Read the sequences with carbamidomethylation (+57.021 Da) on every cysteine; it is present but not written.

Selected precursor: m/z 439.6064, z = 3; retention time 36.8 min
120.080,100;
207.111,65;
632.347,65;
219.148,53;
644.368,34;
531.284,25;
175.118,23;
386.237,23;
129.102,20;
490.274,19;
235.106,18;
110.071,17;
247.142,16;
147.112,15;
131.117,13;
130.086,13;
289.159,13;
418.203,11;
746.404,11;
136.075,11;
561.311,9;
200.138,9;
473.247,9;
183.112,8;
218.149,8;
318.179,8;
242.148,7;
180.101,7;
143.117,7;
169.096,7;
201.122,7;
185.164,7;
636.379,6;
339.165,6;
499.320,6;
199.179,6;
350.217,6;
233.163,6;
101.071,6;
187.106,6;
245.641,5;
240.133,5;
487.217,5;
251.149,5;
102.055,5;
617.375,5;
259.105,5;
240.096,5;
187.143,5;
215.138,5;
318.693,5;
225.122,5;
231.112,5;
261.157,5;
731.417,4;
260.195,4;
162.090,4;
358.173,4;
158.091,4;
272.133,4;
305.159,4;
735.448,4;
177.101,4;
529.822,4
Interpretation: LQQVLVHLPAAK [90%]
PTMs: none
Formula: C61H105N17O15
Calculated mass: 1315.7976 Da
Error: -0.2 ppm
Explained intensity: 19%
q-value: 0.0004
From protein: Uncharacterized protein (PHATRDRAFT_48420, B7G727)
Organism: Phaeodactylum tricornutum
Order taken from the database: L1-Q2, Q3-L5, P9-A10
Peak labels: 101.071 = imm(Q) | 110.071 = imm(H) | 129.102 = y1-H2O | 130.086 = y1-NH3 | 147.112 = y1 | 200.138 = y2-H2O | 201.122 = y2-NH3 | 218.149 = y2 | 225.122 = b2-NH3 | 242.148 = b2 | 318.693 = y6^2 | 386.237 = y4 | 499.320 = y5 | 529.822 = y10-NH3^2 | 636.379 = y6 | 735.448 = y7

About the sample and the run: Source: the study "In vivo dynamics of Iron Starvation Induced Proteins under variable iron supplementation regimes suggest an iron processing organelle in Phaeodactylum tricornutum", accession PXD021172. Sample from Phaeodactylum tricornutum. Conditions of this sample: material: cells. Protein cleavage by trypsin. Acquisition was done on Q Exactive Plus.